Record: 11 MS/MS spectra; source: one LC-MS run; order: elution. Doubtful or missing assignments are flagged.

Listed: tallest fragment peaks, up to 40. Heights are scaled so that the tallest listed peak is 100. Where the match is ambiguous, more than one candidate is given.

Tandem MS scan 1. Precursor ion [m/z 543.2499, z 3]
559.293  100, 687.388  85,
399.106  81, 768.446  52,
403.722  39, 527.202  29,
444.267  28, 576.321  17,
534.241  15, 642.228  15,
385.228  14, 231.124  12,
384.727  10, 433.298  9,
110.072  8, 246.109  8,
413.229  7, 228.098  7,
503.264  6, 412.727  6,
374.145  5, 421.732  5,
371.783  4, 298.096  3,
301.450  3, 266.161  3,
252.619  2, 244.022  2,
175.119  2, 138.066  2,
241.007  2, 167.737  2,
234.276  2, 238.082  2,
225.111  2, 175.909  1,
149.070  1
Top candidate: no reliable match

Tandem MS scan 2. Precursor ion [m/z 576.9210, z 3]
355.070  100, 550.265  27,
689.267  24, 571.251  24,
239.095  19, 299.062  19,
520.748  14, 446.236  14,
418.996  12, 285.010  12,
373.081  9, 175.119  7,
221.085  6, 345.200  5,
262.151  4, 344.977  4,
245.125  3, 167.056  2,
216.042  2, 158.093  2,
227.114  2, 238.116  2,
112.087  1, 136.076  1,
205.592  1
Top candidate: [TMT6plex]-DSYSSRDY[Phospho]PSSR
Conf.: 80%
Interpreted peaks: imm. R-NH3 = 112.09, imm. Y = 136.08, y1-NH3 = 158.09, y1 = 175.12, imm. Y(ph) = 216.04, y2-NH3 = 245.13, y2 = 262.15, b1 = 345.20, y4 = 446.24, b7++ = 520.75, y5 = 689.27

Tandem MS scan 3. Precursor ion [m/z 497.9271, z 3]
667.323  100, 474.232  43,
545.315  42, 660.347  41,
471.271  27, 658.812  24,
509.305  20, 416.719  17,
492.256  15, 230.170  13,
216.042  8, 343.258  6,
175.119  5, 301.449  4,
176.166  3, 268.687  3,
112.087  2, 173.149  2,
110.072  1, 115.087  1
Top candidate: [TMT6plex]-ISDDK[TMT6plex]Y[Phospho]GR
Conf.: 80%
Interpreted peaks: imm. R-NH3 = 112.09, y1 = 175.12, imm. Y(ph) = 216.04, whole tag = 230.17, b1 = 343.26, y4++ = 416.72, y5++ = 474.23, precursor-NH3+++ = 492.26, b5++ = 509.31, b3 = 545.32, b4 = 660.35

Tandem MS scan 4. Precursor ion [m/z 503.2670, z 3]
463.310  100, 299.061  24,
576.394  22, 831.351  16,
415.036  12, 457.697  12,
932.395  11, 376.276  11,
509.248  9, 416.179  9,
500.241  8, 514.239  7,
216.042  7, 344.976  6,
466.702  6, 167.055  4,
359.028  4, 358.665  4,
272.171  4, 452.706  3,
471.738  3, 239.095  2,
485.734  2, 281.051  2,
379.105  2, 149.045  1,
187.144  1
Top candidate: [Acetyl]-MTRGGGGGDTISK[TMT6plex]
Conf.: 30%
Interpreted peaks: b8++ = 358.67, y1 = 376.28, b9++ = 416.18, b10-H2O++ = 457.70, y2 = 463.31, b10++ = 466.70, b11-H2O++ = 514.24, y3 = 576.39, b9 = 831.35, b10 = 932.40

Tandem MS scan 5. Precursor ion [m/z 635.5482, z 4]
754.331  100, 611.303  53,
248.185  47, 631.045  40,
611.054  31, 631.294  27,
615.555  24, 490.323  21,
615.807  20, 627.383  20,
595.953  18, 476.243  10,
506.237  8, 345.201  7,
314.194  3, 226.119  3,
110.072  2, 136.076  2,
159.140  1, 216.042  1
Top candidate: [TMT6plex]-DMYDK[TMT6plex]EY[Phospho]Y[Phospho]SVHNK[TMT6plex]
Conf.: 55%
Could also be: [TMT6plex]-DMYDK[TMT6plex]EYY[Phospho]S[Phospho]VHNK[TMT6plex] (confidence 10%); [TMT6plex]-DMYDK[TMT6plex]EY[Phospho]YS[Phospho]VHNK[TMT6plex] (confidence 10%); [TMT6plex]-DMY[Phospho]DK[TMT6plex]EYY[Phospho]SVHNK[TMT6plex] (confidence 5%)
Too few site-determining ions to place the modification firmly.
Interpreted peaks for the first candidate: imm. H = 110.07, imm. Y = 136.08, imm. Y(ph) = 216.04, y3++ = 314.19, b1 = 345.20, b2 = 476.24, y2 = 490.32, y9+++ = 595.95, precursor-H3PO4++++ = 611.05, a3 = 611.30, y3 = 627.38, precursor-H2O++++ = 631.05, precursor-NH3++++ = 631.29, b4 = 754.33

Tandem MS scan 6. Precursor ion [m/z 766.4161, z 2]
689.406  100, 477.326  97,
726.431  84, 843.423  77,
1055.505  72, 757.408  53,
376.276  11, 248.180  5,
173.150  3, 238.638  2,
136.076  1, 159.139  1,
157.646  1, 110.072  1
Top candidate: no confident match

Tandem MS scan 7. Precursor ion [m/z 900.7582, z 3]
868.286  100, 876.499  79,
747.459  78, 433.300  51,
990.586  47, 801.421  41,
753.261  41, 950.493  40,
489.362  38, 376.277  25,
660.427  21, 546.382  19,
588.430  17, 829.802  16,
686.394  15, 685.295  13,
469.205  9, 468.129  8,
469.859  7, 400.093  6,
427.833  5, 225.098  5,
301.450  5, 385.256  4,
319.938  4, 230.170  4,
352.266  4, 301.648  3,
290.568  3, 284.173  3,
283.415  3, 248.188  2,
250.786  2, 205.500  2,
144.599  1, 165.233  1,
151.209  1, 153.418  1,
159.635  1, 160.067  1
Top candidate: unassigned

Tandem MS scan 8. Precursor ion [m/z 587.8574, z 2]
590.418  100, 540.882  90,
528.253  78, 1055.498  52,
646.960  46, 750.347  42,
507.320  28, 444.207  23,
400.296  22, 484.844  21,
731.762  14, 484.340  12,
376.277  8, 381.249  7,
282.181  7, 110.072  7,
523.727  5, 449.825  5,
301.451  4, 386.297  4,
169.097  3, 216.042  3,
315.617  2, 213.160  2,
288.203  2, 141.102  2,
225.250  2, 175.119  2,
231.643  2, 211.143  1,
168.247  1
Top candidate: none found

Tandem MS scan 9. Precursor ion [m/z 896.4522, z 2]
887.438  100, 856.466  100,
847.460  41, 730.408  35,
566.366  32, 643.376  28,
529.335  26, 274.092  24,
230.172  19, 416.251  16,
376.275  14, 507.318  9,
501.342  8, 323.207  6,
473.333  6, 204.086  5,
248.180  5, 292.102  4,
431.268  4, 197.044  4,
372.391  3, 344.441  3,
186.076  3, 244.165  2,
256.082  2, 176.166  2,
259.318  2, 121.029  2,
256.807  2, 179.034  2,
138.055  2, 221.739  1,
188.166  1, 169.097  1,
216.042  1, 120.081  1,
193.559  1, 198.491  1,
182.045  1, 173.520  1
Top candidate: [TMT6plex]-WLNSPNTY[Phospho]MK[TMT6plex]
Conf.: 45%
Could also be: [TMT6plex]-WLNSPNT[Phospho]YMK[TMT6plex] (confidence 20%)
Too few site-determining ions to place the modification firmly.
Interpreted peaks for the first candidate: imm. Y(ph) = 216.04, whole tag = 230.17, y1 = 376.28, b1 = 416.25, a2 = 501.34, y2 = 507.32, b2 = 529.34, b3 = 643.38, b4 = 730.41, precursor-H3PO4++ = 847.46, precursor-H2O++ = 887.44

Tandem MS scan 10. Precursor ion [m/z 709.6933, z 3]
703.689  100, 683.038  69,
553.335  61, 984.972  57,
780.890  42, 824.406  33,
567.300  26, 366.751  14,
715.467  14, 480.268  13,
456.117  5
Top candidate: [TMT6plex]-SYSPY[Phospho]DMLESIRK[TMT6plex]
Conf.: 90%
Interpreted peaks: y4++ = 366.75, int(PY[Phospho]D) = 456.12, b2 = 480.27, y7++ = 553.34, b3 = 567.30, precursor-H2O+++ = 703.69, y4-NH3 = 715.47, y10++ = 780.89, y11++ = 824.41

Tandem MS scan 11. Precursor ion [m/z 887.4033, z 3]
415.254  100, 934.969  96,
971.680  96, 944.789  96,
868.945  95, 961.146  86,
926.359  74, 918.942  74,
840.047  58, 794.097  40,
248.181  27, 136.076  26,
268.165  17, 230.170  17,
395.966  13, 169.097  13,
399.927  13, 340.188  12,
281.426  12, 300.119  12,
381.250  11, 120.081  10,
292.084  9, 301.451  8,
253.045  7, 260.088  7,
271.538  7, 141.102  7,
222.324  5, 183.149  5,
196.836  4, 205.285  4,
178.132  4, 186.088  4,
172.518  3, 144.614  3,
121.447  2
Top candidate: unidentified

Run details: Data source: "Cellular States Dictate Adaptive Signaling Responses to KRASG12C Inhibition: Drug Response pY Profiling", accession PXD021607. The sample comes from Homo sapiens. Sample conditions: material: KRAS G12C lung cancer cell lines; genotype: KRAS G12C; extract: phosphotyrosine peptide enrichment (anti-pY-1000 and IMAC). For digestion, trypsin was used. Note that the instrument was Q Exactive.